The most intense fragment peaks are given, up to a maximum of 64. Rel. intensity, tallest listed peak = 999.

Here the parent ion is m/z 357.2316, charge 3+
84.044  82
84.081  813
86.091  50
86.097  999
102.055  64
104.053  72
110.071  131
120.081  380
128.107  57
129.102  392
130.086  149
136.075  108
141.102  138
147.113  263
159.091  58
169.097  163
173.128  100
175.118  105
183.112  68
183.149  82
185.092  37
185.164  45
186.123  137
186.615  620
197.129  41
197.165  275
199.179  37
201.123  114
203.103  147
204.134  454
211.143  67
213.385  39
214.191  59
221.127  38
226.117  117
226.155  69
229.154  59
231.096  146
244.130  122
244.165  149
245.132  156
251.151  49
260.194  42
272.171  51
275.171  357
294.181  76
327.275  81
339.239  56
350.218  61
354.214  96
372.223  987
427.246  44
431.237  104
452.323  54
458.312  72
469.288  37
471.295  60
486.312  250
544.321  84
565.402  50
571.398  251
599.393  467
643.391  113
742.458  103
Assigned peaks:
  147.113 y1 +K
  204.134 y2 +G
  275.171 y3 +A
  372.223 y4 +P
  186.615 y4++
  471.295 y5 +V
  486.312 b4
  599.393 b5 +L
  129.102 y1-H2O
  130.086 y1-NH3
  186.123 y2-H2O
  354.214 y4-H2O
  469.288 b4-NH3
  214.191 a2
  458.312 a4
  571.398 a5
  141.102 internal PA-CO
  169.097 internal PA
  197.129 internal VP
  226.117 internal PAG
  245.132 internal IM
  84.081 immonium K-NH3
  86.097 immonium L/I
  104.053 immonium M
Plausible peptides: {"KIMLLVPAGK": 0.99}
Modifications: none
Precursor mass error: +0.0 ppm

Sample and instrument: The sample was taken from Maribacter sp. MAR_2009_72. The sample: strain: MAR_2009_72 (DSM 29384); material: cells; medium: HaHa_100V with 0.3 g/L casamino acids; treatment: galactose; dose: 2 g/L; time: harvest at OD600 0.25. Enzyme: trypsin. The spectra come from Q Exactive HF, and fragmentation was by HCD.